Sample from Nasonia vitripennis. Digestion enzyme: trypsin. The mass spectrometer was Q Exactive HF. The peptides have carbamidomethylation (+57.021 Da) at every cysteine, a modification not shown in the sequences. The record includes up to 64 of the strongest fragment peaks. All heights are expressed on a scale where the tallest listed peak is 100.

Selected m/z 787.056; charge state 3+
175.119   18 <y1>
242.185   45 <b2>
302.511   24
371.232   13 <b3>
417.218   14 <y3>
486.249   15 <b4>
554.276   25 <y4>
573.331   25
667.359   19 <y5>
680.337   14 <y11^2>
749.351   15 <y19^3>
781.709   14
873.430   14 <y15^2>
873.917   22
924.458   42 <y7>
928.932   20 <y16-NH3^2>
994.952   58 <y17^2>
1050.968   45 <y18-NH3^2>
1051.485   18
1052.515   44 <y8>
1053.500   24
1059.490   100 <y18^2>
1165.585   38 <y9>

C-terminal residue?
R, that is, arginine.

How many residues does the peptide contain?
Length: 20 residues.

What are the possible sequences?
1. LKEDQGNSQGHLQQELHNQR [almost certain, 99%]